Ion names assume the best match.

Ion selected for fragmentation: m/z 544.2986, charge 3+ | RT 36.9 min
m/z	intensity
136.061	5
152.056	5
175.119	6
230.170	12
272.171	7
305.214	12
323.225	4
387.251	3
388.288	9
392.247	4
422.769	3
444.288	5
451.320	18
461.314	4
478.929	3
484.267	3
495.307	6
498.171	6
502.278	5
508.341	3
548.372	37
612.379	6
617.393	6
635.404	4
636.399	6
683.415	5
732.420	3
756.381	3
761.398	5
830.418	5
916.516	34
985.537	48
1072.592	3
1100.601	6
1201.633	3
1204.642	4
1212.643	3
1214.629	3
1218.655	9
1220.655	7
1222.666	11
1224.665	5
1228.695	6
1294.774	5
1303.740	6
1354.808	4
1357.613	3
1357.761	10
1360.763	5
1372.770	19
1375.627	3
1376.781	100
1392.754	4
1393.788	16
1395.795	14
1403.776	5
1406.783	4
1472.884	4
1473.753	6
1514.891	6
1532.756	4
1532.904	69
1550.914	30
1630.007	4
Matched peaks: 305.214 is intact tag | 392.247 is b5-H2O 2+ | 451.320 is y1 | 461.314 is b1 | 548.372 is y2 | 612.379 is b3-NH3 | 617.393 is y3-H3PO4 | 683.415 is b4-NH3 | 732.420 is y4-H3PO4 | 916.516 is b6 | 985.537 is b7-H3PO4 | 1072.592 is y8-H3PO4
Leading candidate: [TMTpro]-RPAATDS[Phospho]PK[TMTpro]
Estimated confidence: 90%
Other possibilities: [TMTpro]-RPAAT[Phospho]DSPK[TMTpro] - 10%
The peaks do not settle the modification site.
PTMs: a TMTpro tag on the N-terminus, phosphorylation on S7 and a TMTpro tag on K9
Chemical formula: C55[13C]14H118N15[15N]4O23P
Calculated monoisotopic mass: 1629.8737 Da
Mass error: +0.2 ppm
Backbone bonds with an ion: 4 of 8
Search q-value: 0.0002
Species: Mus musculus
Order not fixed by the main ion series: P2-D6

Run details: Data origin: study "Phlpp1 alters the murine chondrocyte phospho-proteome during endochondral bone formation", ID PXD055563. Organism: Mus musculus. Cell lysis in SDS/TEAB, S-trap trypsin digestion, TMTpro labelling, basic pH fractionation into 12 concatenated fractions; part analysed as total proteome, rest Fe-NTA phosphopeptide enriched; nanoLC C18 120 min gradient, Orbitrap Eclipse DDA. Conditions of this sample: material: chondrocytes; extract: phosphopeptide enriched (Fe-NTA); fraction: 11. Proteolysis: trypsin.